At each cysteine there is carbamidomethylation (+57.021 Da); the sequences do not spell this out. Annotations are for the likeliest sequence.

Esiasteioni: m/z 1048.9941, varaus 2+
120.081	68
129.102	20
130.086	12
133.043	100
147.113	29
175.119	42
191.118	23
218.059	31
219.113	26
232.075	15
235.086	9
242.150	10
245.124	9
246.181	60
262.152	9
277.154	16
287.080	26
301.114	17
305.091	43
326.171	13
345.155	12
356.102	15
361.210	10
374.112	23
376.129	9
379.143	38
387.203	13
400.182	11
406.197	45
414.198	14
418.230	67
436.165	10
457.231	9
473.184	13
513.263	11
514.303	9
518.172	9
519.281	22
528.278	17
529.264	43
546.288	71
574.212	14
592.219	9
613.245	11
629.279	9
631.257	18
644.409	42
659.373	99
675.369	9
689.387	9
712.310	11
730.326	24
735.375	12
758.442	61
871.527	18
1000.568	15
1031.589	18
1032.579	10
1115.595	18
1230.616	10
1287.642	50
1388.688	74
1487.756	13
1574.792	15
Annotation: y1 +K 147.113, y2 +V 246.181, y3 +D 361.210, y4 +G 418.230, y5 +Q 546.288, y6 +I 659.373, y7 +V 758.442, y8 +I 871.527, y9 +E 1000.568, y10 +D 1115.595, y11 +D 1230.616, y12 +G 1287.642, y13 +T 1388.688, y14 +V 1487.756, y15 +S 1574.792, b2 +FA 219.113, b3 +C 379.143, b4 +G 436.165, y1-H2O 129.102, y1-NH3 130.086, y5-H2O 528.278, y5-NH3 529.264, y14-H2O^2+ 735.375, b6-H2O 592.219, a2 191.118, int(CG) 218.059, int(AC) 232.075, int(IQ) 242.150, int(CGS-H2O) 287.080, int(QGD) 301.114, int(CGS) 305.091, int(ACGS) 376.129, int(QGDV) 400.182, int(IQGD) 414.198, int(DEIV) 457.231, int(DDEI) 473.184, F immonium 120.081, C(cam) immonium 133.043
Assignment: FACGSSVTGDDEIVIQGDVK
Match confidence: 99%
Also possible: nothing close
Molecular formula: C88H141N23O34S | Monoisotopic mass: 2095.9732 Da | Mass error: +0.2 ppm | Share of listed intensity explained: 73% | Backbone bonds with an ion: 18 of 19 | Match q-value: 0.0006 | Precursor neutral mass: 2095.974 Da | Order not shown by the fragments: F1-A2

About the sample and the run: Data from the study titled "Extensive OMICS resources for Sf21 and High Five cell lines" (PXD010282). The study covers Spodoptera frugiperda and Trichoplusia ni. Conditions of this sample: strain: Sf21; material: cells; extract: tryptic peptides, high pH reversed-phase prefractionated; method: MaxQuant Andromeda peak list, HCD FTMS. The peptides result from digestion with trypsin. Multiply charged fragments may be listed at their singly charged m/z, since the data were charge-deconvoluted.